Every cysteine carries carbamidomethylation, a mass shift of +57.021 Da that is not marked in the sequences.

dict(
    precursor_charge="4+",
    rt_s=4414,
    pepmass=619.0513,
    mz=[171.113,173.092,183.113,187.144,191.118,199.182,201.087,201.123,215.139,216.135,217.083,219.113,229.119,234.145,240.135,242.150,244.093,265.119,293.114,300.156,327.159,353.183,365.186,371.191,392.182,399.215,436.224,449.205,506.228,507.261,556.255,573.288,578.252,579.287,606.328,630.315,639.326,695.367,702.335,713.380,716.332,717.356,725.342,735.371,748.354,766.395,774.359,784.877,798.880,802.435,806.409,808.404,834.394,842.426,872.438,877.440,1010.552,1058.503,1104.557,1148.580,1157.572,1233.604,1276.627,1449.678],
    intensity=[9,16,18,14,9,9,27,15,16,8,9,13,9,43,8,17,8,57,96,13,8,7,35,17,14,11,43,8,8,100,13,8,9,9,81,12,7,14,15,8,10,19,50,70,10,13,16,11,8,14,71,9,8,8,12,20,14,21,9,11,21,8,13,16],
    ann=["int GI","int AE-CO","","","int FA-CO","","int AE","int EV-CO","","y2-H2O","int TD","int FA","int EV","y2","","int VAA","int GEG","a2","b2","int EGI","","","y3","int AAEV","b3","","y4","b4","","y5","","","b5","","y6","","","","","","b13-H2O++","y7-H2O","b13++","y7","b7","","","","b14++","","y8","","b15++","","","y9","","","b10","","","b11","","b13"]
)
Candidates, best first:
1. YEVGEGIEKVETDFAAEVAAMSK | 99%
Elemental formula: C108H169N25O39S
Calculated mass: 2472.1730 Da
Share of listed intensity explained: 73%
Bond coverage: 16 of 22
From protein: Elongation factor Ts (tsf, Q7N8P6)
Location: 261-283
Organism: Photorhabdus laumondii
Neutral mass: 2472.176 Da
Order not shown by the fragments: Y1-E2, G6-I7, E8-V10, T12-D13, S22-K23

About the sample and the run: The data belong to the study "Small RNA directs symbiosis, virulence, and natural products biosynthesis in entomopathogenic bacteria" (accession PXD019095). Species sampled: Photorhabdus laumondii. The peptides come from proteins digested with trypsin. Instrument: Q Exactive.